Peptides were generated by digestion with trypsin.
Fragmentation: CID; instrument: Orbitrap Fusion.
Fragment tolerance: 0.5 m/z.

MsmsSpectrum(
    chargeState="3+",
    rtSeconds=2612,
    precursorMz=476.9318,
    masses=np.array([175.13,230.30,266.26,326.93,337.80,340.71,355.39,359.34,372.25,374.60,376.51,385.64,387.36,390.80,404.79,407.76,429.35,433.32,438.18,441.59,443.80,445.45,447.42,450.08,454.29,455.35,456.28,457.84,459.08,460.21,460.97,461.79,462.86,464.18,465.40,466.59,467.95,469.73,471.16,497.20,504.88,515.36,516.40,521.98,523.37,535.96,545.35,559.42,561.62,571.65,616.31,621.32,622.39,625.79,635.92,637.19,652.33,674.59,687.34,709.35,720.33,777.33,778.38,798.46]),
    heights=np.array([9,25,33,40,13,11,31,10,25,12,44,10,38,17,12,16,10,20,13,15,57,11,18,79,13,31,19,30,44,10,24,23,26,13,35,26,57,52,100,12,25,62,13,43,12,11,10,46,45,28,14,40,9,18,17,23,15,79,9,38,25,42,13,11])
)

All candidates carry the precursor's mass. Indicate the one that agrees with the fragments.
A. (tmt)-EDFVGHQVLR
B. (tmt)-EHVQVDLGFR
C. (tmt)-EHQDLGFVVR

Best fit: A
Matches (b and y ions) = 16 for A, 4 for B and 4 for C.

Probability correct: 0.99
Peak annotations:
* 471.16 = p-H2O³⁺
* 515.36 = y4
* 521.98 = b7²⁺
* 777.33 = b5
* 621.32 = b3
* 326.93 = y5²⁺
* 387.36 = y3
* 709.35 = y6
* 355.39 = y6²⁺
* 457.84 = b6²⁺
* 571.65 = b8²⁺
* 720.33 = b4
* 652.33 = y5
* 516.40 = y4 13C
* 778.38 = b5 13C
* 404.79 = y7²⁺
* 535.96 = y9²⁺
* 359.34 = b1
* 622.39 = b3 13C
* 175.13 = y1